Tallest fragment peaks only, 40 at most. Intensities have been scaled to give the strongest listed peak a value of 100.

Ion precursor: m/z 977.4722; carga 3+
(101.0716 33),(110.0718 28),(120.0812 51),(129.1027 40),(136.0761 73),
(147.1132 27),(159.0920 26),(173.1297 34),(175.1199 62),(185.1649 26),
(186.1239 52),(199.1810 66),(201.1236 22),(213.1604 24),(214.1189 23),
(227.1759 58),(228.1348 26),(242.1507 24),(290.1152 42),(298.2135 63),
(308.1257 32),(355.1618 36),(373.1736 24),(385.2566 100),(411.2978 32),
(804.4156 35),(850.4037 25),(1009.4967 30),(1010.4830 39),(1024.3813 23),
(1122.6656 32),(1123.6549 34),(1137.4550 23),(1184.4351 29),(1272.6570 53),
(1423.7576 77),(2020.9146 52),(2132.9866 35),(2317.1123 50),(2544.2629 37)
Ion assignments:
175.1199,y1
385.2566,y3
1184.4351,b10
101.0716,Imm-Q
120.0812,Imm-F
136.0761,Imm-Y
Top hit: SEDERDYSSDIIVTTSQEEFTIPLR, probability 60% or other, probability 40%
Measured neutral mass: 2929.395 Da

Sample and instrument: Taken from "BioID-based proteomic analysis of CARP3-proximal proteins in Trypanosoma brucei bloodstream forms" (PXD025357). The sample was obtained from Trypanosoma brucei. The study asks which proteins lie close to the flagellar tip protein CARP3, which is needed for social motility and tsetse fly salivary gland colonization in Trypanosoma brucei. The protease used was trypsin. Instrument | Q Exactive. Multiply charged fragments may be listed at their singly charged m/z, since the data were charge-deconvoluted.